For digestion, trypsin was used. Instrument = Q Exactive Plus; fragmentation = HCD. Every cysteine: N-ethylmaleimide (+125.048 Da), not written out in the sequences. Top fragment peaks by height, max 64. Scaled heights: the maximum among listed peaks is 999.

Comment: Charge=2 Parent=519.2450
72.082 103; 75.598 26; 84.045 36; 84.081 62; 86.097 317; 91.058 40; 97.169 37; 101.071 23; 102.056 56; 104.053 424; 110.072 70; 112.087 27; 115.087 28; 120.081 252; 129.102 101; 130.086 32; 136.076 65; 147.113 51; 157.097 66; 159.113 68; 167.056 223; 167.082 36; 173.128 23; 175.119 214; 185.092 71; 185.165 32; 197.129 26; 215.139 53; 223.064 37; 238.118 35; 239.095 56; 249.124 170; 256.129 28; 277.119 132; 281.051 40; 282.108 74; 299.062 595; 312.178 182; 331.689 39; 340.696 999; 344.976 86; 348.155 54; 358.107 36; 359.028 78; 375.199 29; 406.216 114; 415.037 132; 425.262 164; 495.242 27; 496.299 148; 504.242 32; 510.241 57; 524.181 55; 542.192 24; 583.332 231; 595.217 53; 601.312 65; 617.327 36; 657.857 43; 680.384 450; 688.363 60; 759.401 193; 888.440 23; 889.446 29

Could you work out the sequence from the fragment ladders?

The uncharged mass of the precursor at m/z 519.2450 (2+) is 1036.475 Da.

From the C-terminus, the y series, with water plus one proton (19.018) as its origin:
y1 175.119: +156.101 = R
y2 312.178: +137.059 = H
y3 425.262: +113.084 = L/I
y4 496.299: +71.037 = A
y5 583.332: +87.033 = S
y6 680.384: +97.052 = P
From the last y ion to the intact peptide (MH+): 357.10 = a gap that fits C(+125.05) + E (order open)

b ladder, read from the N-terminal end, beginning with a proton (1.007):
b? 358.107: +357.100 = a gap that fits C(+125.05) + E (order open)
b? 542.192: +184.085 = a gap that fits P + S (order open)

The steps fix [gap 357.100]PSALHR, where a mass stands for residues that they leave open. I and L are not distinguished.

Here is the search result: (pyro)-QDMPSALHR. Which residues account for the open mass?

357.100: (pyro)-QDM, 357.099 by calculation
Whole peptide: calculated 1036.476 Da, measured 1036.475.

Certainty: 99%
Interpreted peaks:
| m/z | ion |
|---|---|
| 84.045 | a1 |
| 86.097 | immonium L/I |
| 101.071 | immonium Q |
| 104.053 | immonium M |
| 110.072 | immonium H |
| 112.087 | immonium R-NH3 |
| 157.097 | internal PS-CO |
| 167.082 | internal PS-H2O |
| 175.119 | y1 |
| 185.092 | internal PS |
| 238.118 | internal PSA-H2O |
| 256.129 | internal PSA |
| 312.178 | y2 |
| 331.689 | y6-H2O++ |
| 340.696 | y6++ |
| 358.107 | b3 |
| 406.216 | y7++ |
| 425.262 | y3 |
| 496.299 | y4 |
| 510.241 | precursor-H2O++ |
| 524.181 | b5-H2O |
| 542.192 | b5 |
| 583.332 | y5 |
| 595.217 | b6-H2O |
| 680.384 | y6 |
Probably mixed in: FEAALEAER (2+), giving b2 277.119, b3 348.155, y3 375.199, y4 504.242, y5 617.327, y6 688.363, y7 759.401, y8 888.440